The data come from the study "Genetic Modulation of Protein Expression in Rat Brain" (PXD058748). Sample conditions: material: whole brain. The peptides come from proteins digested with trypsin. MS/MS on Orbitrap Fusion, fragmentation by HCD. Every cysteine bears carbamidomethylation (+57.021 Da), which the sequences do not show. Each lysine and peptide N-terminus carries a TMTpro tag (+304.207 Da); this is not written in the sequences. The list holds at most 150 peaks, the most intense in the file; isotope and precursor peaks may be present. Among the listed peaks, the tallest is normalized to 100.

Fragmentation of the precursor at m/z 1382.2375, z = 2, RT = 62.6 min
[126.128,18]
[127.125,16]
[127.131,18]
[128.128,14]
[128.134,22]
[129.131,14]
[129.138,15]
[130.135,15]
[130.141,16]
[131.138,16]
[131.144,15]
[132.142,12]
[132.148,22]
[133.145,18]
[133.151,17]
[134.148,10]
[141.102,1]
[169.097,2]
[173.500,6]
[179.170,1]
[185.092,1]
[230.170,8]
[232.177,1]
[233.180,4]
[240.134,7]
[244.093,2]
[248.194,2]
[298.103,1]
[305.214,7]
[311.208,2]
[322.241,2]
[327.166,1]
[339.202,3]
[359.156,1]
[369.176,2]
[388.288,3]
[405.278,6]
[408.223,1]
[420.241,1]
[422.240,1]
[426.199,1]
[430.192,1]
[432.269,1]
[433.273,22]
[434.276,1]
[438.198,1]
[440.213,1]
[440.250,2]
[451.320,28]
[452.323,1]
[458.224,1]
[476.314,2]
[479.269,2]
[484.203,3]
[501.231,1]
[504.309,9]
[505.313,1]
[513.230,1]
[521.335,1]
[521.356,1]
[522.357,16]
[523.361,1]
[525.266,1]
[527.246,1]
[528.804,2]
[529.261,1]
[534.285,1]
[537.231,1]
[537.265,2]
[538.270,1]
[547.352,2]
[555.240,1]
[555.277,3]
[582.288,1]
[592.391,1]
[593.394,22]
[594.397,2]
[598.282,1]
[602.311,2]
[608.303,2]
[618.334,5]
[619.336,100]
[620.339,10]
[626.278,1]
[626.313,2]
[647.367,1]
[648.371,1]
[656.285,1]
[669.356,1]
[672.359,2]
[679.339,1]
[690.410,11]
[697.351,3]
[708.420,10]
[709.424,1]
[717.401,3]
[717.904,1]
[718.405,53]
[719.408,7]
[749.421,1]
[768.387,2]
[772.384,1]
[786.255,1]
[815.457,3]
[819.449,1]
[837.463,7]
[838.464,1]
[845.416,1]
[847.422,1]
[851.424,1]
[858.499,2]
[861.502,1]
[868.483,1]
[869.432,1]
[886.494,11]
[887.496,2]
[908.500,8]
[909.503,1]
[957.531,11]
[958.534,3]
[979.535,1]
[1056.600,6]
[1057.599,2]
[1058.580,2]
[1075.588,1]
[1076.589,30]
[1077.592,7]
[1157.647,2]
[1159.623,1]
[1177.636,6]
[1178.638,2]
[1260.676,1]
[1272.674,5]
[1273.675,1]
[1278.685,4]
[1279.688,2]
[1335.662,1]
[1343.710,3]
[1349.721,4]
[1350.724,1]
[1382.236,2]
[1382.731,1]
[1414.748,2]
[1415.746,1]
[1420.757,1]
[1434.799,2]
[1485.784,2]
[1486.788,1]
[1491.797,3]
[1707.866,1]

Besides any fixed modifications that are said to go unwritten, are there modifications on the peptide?
Modifications to report: none.

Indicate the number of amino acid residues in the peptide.
The peptide has 23 residues.

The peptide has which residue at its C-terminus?
Lysine [K].

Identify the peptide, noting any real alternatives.
- QADVPAAVTDAAATTPAAEDAAK	near certain

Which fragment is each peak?
- 126.128: tag reporter
- 127.125: tag reporter
- 127.131: tag reporter
- 128.128: tag reporter
- 128.134: tag reporter
- 129.131: tag reporter
- 129.138: tag reporter
- 130.135: tag reporter
- 130.141: tag reporter
- 131.138: tag reporter
- 131.144: tag reporter
- 132.142: tag reporter
- 132.148: tag reporter
- 133.145: tag reporter
- 133.151: tag reporter
- 134.148: tag reporter
- 141.102: int(PA-CO)
- 169.097: int(PA)
- 240.134: int(PAA)
- 305.214: cleaved tag
- 339.202: int(VPAA)
- 359.156: int(TDAA)
- 369.176: int(PAAE)
- 405.278: a1+
- 433.273: b1+
- 434.276: b1+ M+1
- 440.250: int(PAAVT)
- 451.320: y1+
- 452.323: y1+ M+1
- 476.314: a2+
- 484.203: int(PAAED)
- 504.309: b2+
- 505.313: b2+ M+1
- 522.357: y2+
- 523.361: y2+ M+1
- 555.240: int(PAAEDA)
- 555.277: int(PAAVTD)
- 593.394: y3+
- 594.397: y3+ M+1
- 602.311: b3-NH3+
- 619.336: b3+
- 620.339: b3+ M+1
- 690.410: y4-H2O+
- 708.420: y4+
- 709.424: y4+ M+1
- 718.405: b4+
- 719.408: b4+ M+1
- 815.457: b5+
- 819.449: y5-H2O+
- 837.463: y5+
- 838.464: y5+ M+1
- 858.499: a6+
- 868.483: b6-H2O+
- 886.494: b6+
- 887.496: b6+ M+1
- 908.500: y6+
- 909.503: y6+ M+1
- 957.531: b7+
- 958.534: b7+ M+1
- 979.535: y7+
- 1056.600: b8+
- 1057.599: b8+ M+1
- 1058.580: y8-H2O+
- 1076.589: y8+
- 1077.592: y8+ M+1
- 1157.647: b9+
- 1159.623: y9-H2O+
- 1177.636: y9+
- 1178.638: y9+ M+1
- 1260.676: y10-H2O+
- 1272.674: b10+
- 1273.675: b10+ M+1
- 1278.685: y10+
- 1279.688: y10+ M+1
- 1343.710: b11+
- 1349.721: y11+
- 1350.724: y11+ M+1
- 1382.236: prec++
- 1382.731: prec++ M+1
- 1414.748: b12+
- 1415.746: b12+ M+1
- 1420.757: y12+
- 1485.784: b13+
- 1486.788: b13+ M+1
- 1491.797: y13+
- 1707.866: y15+

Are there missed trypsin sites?
None present.

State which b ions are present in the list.
b1, b2, b3, b4, b5, b6, b7, b8, b9, b10, b11, b12 and b13.